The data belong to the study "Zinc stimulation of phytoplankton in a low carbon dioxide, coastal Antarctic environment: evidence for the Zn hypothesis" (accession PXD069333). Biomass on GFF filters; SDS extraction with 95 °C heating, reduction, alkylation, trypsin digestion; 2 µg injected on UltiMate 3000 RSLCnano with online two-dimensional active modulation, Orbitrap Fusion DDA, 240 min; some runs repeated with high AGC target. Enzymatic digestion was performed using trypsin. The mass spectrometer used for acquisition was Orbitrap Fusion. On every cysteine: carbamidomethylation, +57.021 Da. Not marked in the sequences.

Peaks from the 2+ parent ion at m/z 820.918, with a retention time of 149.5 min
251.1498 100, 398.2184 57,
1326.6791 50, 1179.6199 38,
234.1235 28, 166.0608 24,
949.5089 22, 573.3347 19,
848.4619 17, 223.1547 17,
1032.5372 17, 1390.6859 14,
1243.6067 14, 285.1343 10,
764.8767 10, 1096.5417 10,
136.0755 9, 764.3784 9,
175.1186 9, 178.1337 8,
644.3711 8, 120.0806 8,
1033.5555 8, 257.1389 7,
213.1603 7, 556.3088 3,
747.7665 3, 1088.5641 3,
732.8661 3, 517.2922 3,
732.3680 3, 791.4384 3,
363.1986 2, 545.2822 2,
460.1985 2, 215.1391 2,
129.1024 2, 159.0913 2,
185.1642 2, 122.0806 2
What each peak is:
| m/z | ion |
|---|---|
| 120.08 | imm. F |
| 175.12 | y1 |
| 215.14 | internal-LT |
| 223.15 | a2 |
| 251.15 | b2 |
| 257.14 | internal-HF-CO |
| 285.13 | internal-HF |
| 363.20 | y3 |
| 398.22 | b3 |
| 517.29 | a4 |
| 545.28 | b4 |
| 556.31 | y5-NH3 |
| 573.33 | y5 |
| 644.37 | y6 |
| 764.38 | y13^2+ |
| 764.88 | y13^2+ iso1 |
| 791.44 | y7 |
| 848.46 | y8 |
| 949.51 | y9 |
| 1096.54 | y10 |
| 1179.62 | y11-CH4SO |
| 1243.61 | y11 |
| 1326.68 | y12-CH4SO |
| 1390.69 | y12 |
Hits:
#1 LHFFM(ox)TGFAPLTSR	confident
Elemental formula: C77H113N19O19S | Share of listed intensity explained: 78% | Bond coverage: 11 of 13 | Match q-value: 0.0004 | Precursor neutral mass: 1639.821 Da | Residues whose order the peaks leave open: P10-L11, T12-S13